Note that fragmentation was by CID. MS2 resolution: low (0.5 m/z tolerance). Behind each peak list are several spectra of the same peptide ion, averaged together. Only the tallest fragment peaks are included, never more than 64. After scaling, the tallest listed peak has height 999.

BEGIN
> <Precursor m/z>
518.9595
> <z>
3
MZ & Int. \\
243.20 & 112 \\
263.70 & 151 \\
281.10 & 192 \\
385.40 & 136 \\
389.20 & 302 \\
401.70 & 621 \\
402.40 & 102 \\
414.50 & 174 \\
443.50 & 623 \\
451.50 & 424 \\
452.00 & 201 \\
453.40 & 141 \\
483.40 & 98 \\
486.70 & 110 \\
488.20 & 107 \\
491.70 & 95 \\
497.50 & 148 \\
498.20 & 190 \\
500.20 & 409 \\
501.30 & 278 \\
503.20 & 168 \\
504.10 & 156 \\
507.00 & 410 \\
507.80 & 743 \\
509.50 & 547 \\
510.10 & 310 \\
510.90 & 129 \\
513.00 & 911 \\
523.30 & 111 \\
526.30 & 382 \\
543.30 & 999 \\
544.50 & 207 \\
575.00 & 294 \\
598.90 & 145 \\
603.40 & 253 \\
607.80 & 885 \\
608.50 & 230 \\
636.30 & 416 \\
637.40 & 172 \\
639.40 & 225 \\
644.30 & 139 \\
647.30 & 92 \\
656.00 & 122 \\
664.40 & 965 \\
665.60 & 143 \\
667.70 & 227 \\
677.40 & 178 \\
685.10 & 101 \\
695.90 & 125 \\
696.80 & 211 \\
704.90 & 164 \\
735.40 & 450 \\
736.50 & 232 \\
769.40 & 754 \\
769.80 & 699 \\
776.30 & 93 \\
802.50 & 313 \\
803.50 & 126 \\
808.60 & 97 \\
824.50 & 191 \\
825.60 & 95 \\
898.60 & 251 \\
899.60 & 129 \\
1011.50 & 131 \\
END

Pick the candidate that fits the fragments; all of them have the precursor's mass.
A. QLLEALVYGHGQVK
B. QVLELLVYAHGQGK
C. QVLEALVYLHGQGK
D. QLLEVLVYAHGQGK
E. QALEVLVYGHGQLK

C, that is, QVLEALVYLHGQGK. How many b and y ions match? 1 for A, 9 for B, 12 for C, 6 for D and 6 for E.

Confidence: firm
Annotated peaks:
- y10^2, 543.30
- y12^2, 664.40
- precursor-H2O^3, 513.00
- y11^2, 607.80
- y9^2, 507.80
- y12^3, 443.50
- y7^2, 401.70
- y8^2, 451.50
- y5, 526.30
- y7, 802.50
- y4, 389.20
- b10-H2O^2, 575.00
- y6, 639.40
- b13^2 or y13-H2O^2, 704.90
- y5^2, 263.70
- y7 iso1, 803.50
- b5-H2O, 523.30